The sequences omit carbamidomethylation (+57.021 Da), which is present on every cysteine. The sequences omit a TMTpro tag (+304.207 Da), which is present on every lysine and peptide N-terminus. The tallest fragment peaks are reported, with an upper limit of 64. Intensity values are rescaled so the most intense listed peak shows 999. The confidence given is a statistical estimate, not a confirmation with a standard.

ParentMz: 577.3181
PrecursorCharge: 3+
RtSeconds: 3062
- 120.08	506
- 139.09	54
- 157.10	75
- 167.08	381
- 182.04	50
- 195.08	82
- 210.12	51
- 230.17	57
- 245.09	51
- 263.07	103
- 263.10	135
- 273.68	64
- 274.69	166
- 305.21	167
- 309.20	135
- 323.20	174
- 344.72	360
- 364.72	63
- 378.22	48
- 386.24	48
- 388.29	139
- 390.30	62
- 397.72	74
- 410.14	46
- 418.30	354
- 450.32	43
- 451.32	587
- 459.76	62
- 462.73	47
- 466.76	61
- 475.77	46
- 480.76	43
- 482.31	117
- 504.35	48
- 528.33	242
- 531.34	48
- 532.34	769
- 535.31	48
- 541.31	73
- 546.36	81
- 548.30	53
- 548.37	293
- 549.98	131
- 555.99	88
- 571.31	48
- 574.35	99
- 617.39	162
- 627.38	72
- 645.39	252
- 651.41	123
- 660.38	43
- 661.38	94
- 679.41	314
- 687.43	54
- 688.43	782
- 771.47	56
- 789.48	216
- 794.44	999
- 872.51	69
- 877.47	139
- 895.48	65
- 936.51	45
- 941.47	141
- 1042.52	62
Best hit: LNFDM(ox)TAS(-h2o)PK
Probability correct: 90%
Lower-ranked matches: n/a
PTMs: oxidation on M5 and dehydration on S8 | Monoisotopic mass: 1728.9366 Da | Share of listed intensity explained: 74% | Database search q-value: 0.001 | Protein match: MYND-type zinc finger-containing chromatin reader ZMYND8 (ZMYND8, Q9ULU4) | Position in protein: 399-408 | Organism: Homo sapiens
Peaks accounted for: b4 at 794.44 | y4 at 688.43 | b2 at 532.34 | y1 at 451.32 | imm F at 120.08 | S(-h2o)P internal at 167.08 | y4 2+ at 344.72 | b1 at 418.30 | b3 at 679.41 | y2 at 548.37 | y5 at 789.48 | tag ion at 305.21 | y2 2+ at 274.69 | y3 at 617.39 | b5 at 941.47 | b5-CH4SO at 877.47 | FD internal at 263.10 | y3 2+ at 309.20 | a3 at 651.41 | DM(ox) internal at 263.07 | precursor-CH4SO 3+ at 555.99 | y6-CH4SO at 872.51 | y6-H2O 2+ at 459.76 | b6 at 1042.52 | a1 at 390.30 | y5-H2O at 771.47 | S(-h2o)P-CO internal at 139.09 | y5-H2O 2+ at 386.24 | precursor-H2O 3+ at 571.31 | a2 at 504.35 | FDM(ox) internal at 410.14 | y6 at 936.51

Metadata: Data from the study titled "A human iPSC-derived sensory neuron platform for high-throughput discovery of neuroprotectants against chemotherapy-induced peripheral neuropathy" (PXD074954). The biological source of the sample is Homo sapiens. Sample details: run type: fraction series; extract: Fe-NTA phosphopeptide enrichment; fraction: 4. Digestion protease: trypsin. Which instrument and fragmentation? Orbitrap Ascend and HCD.